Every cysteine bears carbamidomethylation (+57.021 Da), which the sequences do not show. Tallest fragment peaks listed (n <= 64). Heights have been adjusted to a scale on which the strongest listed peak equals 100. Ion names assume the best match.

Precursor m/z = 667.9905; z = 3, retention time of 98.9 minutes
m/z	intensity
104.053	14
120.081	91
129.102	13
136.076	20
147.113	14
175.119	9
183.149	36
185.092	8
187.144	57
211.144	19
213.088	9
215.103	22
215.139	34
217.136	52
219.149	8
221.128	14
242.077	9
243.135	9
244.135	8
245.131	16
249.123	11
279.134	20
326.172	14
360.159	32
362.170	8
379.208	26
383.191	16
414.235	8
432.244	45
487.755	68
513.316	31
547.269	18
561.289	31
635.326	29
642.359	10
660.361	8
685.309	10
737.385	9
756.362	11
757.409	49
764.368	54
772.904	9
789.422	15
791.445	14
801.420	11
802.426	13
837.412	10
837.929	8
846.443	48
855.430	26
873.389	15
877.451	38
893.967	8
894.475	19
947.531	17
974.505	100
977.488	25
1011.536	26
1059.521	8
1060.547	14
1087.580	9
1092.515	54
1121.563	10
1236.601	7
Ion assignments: 147.113: y1; 432.244: y4; 547.269: y5; 660.361: y6; 757.409: y7; 379.208: y7^2; 362.170: b3; 685.309: b5; 873.389: b7; 129.102: y1-H2O; 414.235: y4-H2O; 219.149: a2; 326.172: int(DPL); 120.081: imm(F)
Candidate peptides:
- VFDHWSTLGSDPLDPTSK: 0.90
PTMs: none
Theoretical neutral mass: 2000.9480 Da
Bond coverage: 8 of 17
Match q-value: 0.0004
Order not fixed by the main ion series: V1-D3, H4-W5, S6-T7, L8-D11, P15-S17

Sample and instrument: Peptides were produced with trypsin as the protease. The peptide ions were fragmented by HCD.